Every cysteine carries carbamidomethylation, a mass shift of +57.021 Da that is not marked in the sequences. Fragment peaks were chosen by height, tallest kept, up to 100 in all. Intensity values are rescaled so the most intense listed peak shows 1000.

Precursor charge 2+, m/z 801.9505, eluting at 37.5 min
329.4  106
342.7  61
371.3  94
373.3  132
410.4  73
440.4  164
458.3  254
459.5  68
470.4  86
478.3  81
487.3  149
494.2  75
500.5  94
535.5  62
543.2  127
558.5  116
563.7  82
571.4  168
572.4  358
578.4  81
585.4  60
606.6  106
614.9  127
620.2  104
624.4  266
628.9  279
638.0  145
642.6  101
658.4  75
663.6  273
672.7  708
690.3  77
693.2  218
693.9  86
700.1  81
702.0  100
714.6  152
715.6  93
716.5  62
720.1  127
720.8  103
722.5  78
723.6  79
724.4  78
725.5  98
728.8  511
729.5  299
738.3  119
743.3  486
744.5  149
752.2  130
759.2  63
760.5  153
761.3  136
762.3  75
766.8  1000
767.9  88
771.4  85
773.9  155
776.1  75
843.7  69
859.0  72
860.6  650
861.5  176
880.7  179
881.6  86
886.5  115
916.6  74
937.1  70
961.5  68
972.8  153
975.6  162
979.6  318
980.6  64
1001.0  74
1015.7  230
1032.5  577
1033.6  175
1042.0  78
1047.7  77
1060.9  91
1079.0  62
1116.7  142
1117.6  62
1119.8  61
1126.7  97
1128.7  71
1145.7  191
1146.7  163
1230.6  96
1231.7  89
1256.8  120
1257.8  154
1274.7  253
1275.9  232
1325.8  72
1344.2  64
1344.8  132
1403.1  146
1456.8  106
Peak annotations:
- 672.7: b12^2
- 860.6: y7
- 1032.5: y9
- 728.8: b13^2
- 743.3: b7
- 979.6: b9
- 624.4: y5
- 458.3: b4
- 1274.7: y11
- 1275.9: y11 13C
- 1145.7: y10
- 861.5: y7 13C
- 1033.6: y9 13C
- 571.4: b5
- 440.4: b4-18
- 1146.7: y10 13C
- 975.6: y8
- 487.3: y4
- 744.5: b7 13C
- 638.0: y11^2
- 1116.7: b10
- 373.3: y3
- 329.4: b3
- 1456.8: b13
- 702.0: y12^2
- 725.5: b7-18
- 1230.6: b11
- 1231.7: b11 13C
- 723.6: y6
- 1325.8: b12-18
- 1128.7: y10-17
- 961.5: b9-18
- 980.6: b9 13C
- 1117.6: b10 13C
Candidate sequences:
* SIKELGDHVHNLIK [0.99]
Modifications: none; Formula: C71H119N21O21; Calculated mass: 1601.8889 Da; Error: -1.6 ppm; Share of listed intensity explained: 46%; Bonds covered: 12 of 13; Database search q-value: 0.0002; Neutral mass: 1601.886 Da; Order not shown by the fragments: S1-I2

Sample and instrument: The sample is from Sus scrofa domesticus. Conditions of this sample: strain: Pietrain; material: epididymal spermatozoa; health: mature fertile; fraction: gel band 15; extract: SDS extraction, SDS-PAGE in-gel tryptic digest. The digestion used trypsin. The peptide ions were fragmented by CID; the mass spectrometer was LTQ Orbitrap Velos. Low-resolution MS/MS; allow 0.5 m/z on fragment masses.